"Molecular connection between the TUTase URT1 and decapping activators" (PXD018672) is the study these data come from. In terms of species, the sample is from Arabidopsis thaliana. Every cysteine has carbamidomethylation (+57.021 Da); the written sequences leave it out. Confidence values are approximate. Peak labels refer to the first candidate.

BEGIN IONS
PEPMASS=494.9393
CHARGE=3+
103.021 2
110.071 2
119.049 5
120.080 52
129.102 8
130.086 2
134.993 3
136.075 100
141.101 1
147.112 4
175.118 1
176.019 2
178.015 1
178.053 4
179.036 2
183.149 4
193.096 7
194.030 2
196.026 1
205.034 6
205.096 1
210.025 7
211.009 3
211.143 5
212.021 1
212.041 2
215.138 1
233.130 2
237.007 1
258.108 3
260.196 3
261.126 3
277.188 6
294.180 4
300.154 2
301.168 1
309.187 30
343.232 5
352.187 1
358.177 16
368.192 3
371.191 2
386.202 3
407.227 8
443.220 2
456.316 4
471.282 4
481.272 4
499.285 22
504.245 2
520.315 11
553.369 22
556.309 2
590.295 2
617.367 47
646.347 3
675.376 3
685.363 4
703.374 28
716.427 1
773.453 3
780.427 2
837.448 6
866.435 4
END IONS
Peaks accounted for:
- 136.075: imm. Y
- 120.080: b3-H2O²⁺
- 617.367: y5
- 309.187: y5²⁺
- 703.374: b7
- 553.369: y5-CH4SO
- 499.285: b5
- 358.177: PLM(ox) internal
- 520.315: y4
- 129.102: y1-H2O
- 407.227: y3
- 837.448: y7
- 277.188: y5-CH4SO²⁺
- 343.232: y3-CH4SO
- 211.143: PL internal
- 481.272: b5-H2O
- 456.316: y4-CH4SO
- 183.149: PL-CO internal
- 147.112: y1
- 866.435: b8
- 685.363: b7-H2O
- 260.196: y2
- 261.126: YP internal
- 675.376: a7
- 386.202: b4
- 773.453: y7-CH4SO
- 368.192: b4-H2O
- 646.347: b6
- 258.108: AGE internal
- 371.191: AGEL internal
- 300.154: GEL internal
- 130.086: y1-NH3
- 780.427: y6
- 233.130: YP-CO internal
- 716.427: y6-CH4SO
- 352.187: b7²⁺
- 205.096: FG internal
Best hit: KAGELFGYPLM(ox)IK
Confidence: high
Mods: oxidation on M11
Error: +0.6 ppm
Bonds covered: 9 of 12
Precursor neutral mass: 1481.796 Da
Stretches of unproven order: K1-E4